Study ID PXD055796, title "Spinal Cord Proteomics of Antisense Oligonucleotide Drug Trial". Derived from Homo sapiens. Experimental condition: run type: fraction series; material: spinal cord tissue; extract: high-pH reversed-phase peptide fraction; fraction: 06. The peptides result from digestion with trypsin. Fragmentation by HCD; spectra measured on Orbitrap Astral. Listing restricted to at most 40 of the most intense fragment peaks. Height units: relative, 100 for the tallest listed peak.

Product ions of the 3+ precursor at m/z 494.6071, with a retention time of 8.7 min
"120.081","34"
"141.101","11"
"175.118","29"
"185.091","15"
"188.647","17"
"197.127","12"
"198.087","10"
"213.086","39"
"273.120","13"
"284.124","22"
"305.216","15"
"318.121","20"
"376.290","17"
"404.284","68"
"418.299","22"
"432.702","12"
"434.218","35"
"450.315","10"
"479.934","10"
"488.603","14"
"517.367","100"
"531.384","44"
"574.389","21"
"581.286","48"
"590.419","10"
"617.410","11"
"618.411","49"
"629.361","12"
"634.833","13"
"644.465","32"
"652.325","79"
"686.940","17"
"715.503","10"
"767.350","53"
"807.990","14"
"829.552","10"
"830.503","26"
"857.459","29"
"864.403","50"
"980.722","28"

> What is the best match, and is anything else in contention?
1) (+304.21)-VLTPDAFVC(+57.02)R (high)

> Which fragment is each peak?
m/z 120.081: imm F
m/z 175.118: y1
m/z 185.091: int. PD-CO
m/z 213.086: int. PD
m/z 284.124: int. PDA
m/z 305.216: cleaved tag
m/z 318.121: y2-NH3
m/z 376.290: a1
m/z 404.284: b1
m/z 432.702: y7++
m/z 434.218: y3
m/z 488.603: parent-H2O+++
m/z 517.367: b2
m/z 581.286: y4
m/z 590.419: a3
m/z 618.411: b3
m/z 652.325: y5
m/z 767.350: y6
m/z 830.503: b5
m/z 864.403: y7